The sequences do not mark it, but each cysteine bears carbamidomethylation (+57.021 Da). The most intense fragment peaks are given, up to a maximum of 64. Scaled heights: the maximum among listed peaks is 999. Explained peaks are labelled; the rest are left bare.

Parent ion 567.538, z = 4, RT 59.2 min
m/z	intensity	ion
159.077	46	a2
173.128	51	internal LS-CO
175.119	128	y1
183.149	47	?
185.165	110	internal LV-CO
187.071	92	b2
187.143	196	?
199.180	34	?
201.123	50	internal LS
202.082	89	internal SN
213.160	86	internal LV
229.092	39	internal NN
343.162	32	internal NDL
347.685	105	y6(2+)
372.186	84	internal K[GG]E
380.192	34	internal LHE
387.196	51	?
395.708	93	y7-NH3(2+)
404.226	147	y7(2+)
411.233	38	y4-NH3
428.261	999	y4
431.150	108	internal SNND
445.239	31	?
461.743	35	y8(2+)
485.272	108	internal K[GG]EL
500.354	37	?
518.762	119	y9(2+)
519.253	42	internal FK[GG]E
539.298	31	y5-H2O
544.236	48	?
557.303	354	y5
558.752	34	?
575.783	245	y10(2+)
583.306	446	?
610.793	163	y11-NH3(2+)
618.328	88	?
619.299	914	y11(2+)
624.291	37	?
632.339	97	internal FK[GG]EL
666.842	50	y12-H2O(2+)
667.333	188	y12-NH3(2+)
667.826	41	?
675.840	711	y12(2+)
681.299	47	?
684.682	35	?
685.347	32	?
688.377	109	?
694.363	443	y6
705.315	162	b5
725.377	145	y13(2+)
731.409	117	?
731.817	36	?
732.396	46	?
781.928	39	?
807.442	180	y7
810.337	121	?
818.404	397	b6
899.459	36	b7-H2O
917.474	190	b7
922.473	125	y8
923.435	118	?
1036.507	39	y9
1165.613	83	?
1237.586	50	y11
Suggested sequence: ADFK[GG]ELVLSNNDLHEPGVR (prob. 0.99)
Modified residues: a diglycine remnant of ubiquitin on K4; Molecular formula: C98H155N29O33; Theoretical neutral mass: 2266.1342 Da; Backbone bonds with an ion: 13 of 18; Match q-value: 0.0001; Species: Mus musculus; Observed mass: 2266.123 Da; Residues the ladder does not order: A1-D2, F3-E5, P16-V18

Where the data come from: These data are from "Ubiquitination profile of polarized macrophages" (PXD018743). The specimen is from Mus musculus. Sample conditions: material: macrophages; treatment: interleukin-4; extract: K-ε-GG ubiquitin remnant peptide enrichment. Digested with trypsin. Instrument and fragmentation method: Q Exactive, HCD.